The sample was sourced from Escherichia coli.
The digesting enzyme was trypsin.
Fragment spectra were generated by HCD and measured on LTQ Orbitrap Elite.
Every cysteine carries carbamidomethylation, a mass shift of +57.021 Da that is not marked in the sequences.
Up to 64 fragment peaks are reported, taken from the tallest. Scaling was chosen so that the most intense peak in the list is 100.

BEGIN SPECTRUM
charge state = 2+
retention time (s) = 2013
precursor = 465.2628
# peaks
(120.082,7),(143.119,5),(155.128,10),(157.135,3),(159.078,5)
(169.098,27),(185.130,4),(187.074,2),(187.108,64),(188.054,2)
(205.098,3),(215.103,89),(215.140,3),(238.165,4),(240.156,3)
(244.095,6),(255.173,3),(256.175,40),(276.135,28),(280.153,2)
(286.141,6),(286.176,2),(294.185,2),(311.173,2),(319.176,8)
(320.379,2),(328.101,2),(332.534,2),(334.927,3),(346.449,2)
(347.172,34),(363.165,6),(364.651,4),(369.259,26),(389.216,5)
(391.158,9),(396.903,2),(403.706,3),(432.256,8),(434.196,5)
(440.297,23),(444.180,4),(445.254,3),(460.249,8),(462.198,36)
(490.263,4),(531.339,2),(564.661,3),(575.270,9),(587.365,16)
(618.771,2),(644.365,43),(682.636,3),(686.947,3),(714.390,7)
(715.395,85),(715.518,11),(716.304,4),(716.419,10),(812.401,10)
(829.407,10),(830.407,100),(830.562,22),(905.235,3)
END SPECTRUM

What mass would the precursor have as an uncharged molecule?
Applying (m/z − 1.00728) × 2 yields 928.511 Da.

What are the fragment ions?
155.128 y1; 256.175 y2; 369.259 y3; 440.297 y4; 587.365 y5; 294.185 y5++; 215.103 b2; 286.141 b3; 238.165 y2-H2O; 187.108 a2; 157.135 internal AI-CO; 159.078 internal DA-CO; 185.130 internal AI; 187.074 internal DA; 205.098 internal GF; 215.140 internal IT; 244.095 internal DAG; 276.135 internal AGF; 286.176 internal AIT; 347.172 internal AGFA; 389.216 internal GFAI; 391.158 internal DAGF; 120.082 imm(F)

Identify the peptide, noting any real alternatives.
VDAGFAITK(+8.01)
Estimated confidence: secure